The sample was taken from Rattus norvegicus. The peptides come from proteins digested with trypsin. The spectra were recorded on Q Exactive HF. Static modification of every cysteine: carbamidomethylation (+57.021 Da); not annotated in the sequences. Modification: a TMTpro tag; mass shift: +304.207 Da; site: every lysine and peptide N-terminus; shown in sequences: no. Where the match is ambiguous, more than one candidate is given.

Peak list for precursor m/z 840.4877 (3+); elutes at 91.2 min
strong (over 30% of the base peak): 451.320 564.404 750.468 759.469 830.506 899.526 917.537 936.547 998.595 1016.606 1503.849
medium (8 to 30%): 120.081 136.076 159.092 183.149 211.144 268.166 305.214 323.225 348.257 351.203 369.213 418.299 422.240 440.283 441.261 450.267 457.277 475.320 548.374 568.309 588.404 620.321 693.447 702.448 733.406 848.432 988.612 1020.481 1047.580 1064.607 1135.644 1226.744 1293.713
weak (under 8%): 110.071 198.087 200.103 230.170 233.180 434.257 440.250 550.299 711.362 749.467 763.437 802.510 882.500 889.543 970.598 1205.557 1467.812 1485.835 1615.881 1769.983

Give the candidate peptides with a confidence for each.
LGLNGASVPLGTAQWGELK - high

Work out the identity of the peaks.
159.09: imm W; 183.15: int(PL-CO); 200.10: int(AQ); 211.14: int(PL); 268.17: int(PLG); 305.21: tag ion; 369.21: int(PLGT); 418.30: b1; 440.25: int(PLGTA); 451.32: y1; 475.32: b2; 564.40: y2; 568.31: int(PLGTAQ); 588.40: b3; 693.45: y3; 702.45: b4; 750.47: y4; 759.47: b5; 802.51: a6; 830.51: b6; 889.54: a7; 899.53: b7-H2O; 917.54: b7; 936.55: y5; 988.61: a8; 998.60: b8-H2O; 1016.61: b8; 1047.58: y6-NH3; 1064.61: y6; 1135.64: y7; 1226.74: b10; 1293.71: y9; 1485.84: y11-H2O; 1503.85: y11; 1769.98: b15

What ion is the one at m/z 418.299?
The ion b1 accounts for m/z 418.299: the first residue (L), charge 1+.

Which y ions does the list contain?
y1, y2, y3, y4, y5, y6, y7, y9 and y11.